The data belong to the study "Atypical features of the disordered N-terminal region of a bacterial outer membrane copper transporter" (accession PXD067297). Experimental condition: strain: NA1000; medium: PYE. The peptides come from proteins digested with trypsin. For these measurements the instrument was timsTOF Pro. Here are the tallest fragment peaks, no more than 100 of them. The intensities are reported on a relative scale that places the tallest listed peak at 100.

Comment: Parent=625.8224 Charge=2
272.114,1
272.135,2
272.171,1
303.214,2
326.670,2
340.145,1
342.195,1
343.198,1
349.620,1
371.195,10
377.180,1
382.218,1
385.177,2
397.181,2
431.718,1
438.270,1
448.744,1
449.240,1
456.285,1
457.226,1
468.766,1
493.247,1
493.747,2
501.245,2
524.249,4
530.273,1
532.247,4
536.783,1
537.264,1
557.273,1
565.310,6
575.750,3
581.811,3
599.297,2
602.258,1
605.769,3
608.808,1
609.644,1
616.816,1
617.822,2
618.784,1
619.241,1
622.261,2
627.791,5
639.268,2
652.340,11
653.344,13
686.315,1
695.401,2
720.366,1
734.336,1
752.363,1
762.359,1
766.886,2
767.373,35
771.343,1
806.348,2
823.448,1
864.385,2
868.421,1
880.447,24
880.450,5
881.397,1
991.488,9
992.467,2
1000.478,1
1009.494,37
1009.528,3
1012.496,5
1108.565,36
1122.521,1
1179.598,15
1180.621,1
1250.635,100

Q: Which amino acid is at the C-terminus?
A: K = lysine.

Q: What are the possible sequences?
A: AAVELDSFDRK
Probability: 99%
Not ruled out: none found

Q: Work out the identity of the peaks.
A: 272.135 [internal-DR], 303.214 [y2], 326.670 [y5(2+)], 343.198 [a4], 371.195 [b4], 431.718 [y7-H2O(2+)], 457.226 [internal-VELD], 565.310 [y4], 599.297 [b6], 616.816 [precursor-H2O(2+)], 652.340 [y5], 767.373 [y6], 880.450 [y7], 991.488 [y8-H2O], 992.467 [y8-NH3], 1009.494 [y8], 1108.565 [y9], 1179.598 [y10], 1250.635 [precursor]

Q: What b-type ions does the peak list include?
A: b4 and b6.

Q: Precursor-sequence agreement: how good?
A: Calculation gives m/z 625.8224, hence an error of 0.0 ppm.